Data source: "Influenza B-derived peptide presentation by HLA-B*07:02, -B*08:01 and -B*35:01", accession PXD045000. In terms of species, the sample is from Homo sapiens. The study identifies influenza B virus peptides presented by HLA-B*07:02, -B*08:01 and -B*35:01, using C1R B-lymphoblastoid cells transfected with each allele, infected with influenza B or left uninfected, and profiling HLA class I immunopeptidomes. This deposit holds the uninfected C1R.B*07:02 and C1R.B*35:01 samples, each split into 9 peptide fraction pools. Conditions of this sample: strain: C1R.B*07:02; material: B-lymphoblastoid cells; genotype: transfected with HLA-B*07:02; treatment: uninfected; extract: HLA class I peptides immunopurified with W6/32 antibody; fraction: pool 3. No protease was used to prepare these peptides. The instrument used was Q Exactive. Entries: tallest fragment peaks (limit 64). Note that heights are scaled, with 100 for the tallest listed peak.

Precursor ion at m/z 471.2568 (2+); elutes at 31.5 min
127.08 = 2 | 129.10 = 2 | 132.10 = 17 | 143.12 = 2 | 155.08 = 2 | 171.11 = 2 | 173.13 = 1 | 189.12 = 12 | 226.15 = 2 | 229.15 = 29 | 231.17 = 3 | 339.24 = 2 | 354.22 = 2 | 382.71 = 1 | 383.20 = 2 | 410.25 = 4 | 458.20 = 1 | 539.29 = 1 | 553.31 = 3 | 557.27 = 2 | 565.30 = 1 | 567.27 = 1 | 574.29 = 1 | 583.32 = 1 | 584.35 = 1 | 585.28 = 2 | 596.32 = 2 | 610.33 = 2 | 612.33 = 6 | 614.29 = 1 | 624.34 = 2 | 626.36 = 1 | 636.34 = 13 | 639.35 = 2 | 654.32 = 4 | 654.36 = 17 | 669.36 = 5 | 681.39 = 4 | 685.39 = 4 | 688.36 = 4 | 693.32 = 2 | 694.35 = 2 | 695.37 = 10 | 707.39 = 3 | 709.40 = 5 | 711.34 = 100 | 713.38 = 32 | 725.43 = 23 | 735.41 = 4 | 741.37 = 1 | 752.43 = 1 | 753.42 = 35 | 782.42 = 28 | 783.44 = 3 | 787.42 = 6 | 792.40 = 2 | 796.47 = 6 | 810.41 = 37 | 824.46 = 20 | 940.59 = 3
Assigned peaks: y1 (132.10), y2 (231.17), y6 (688.36), y7 (787.42), b2 (155.08), b4 (410.25), b5 (539.29), b6 (596.32), b7 (711.34), b8 (810.41), b8-H2O (792.40), a3 (226.15), a8 (782.42), internal REGD (458.20), internal PVREGD (654.32)
Peptide candidates:
1. GPVREGDVL (prob. 0.99)
Modifications: none
Formula: C40H68N12O14
Theoretical neutral mass: 940.4978 Da
Explained intensity: 43%